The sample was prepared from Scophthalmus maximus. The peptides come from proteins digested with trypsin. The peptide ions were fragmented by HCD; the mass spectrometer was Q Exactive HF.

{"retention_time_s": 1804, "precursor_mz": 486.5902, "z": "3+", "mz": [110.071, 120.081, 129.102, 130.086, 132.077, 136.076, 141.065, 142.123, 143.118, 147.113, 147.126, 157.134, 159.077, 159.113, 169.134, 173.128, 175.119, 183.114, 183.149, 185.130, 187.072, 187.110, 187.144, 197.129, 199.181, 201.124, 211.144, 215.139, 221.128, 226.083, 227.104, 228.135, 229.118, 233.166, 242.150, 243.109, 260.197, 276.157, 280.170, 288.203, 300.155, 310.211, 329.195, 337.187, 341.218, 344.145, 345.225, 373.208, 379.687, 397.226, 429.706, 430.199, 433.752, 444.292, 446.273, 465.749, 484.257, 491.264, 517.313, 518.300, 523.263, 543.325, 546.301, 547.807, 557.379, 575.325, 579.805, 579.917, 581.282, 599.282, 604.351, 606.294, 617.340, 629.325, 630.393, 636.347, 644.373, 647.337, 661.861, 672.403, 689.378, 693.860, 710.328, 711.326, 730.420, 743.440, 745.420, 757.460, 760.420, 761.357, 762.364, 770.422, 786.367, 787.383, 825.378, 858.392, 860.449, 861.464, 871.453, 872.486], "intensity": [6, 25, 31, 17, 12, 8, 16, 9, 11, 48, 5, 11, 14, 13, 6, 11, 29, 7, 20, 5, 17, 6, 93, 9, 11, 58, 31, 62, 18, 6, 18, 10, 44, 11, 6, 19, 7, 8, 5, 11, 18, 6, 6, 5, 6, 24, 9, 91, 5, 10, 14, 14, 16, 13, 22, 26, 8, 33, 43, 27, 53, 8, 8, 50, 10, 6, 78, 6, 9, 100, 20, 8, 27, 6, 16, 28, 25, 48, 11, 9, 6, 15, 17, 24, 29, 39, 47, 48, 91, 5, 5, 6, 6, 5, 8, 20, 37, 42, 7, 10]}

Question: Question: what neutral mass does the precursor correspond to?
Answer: 1456.749 Da; that is (m/z − 1.00728) times 3.

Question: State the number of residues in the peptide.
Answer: The peptide has 13 residues.

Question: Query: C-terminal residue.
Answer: Arginine (R)

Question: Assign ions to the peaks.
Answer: [(175.12, "y1"), (329.20, "y3"), (745.42, "y6"), (373.21, "y6^2+"), (465.75, "y8^2+"), (523.26, "y9^2+"), (579.81, "y10^2+"), (636.35, "y11^2+"), (693.86, "y12^2+"), (187.07, "b2"), (300.16, "b3"), (433.75, "y8-CH4SO^2+"), (491.26, "y9-CH4SO^2+"), (547.81, "y10-CH4SO^2+"), (604.35, "y11-CH4SO^2+"), (661.86, "y12-CH4SO^2+"), (159.08, "a2")]

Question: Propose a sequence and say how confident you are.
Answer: {"ADILDNALM[+15.9949]RPGR": 0.99}
Probable second peptide in the scan: LDDLASAIR, charge 2, m/z 487.27; its peaks: b2 229.12, y2 288.20, b3 344.15, y4 446.27, y6 630.39, y8 860.45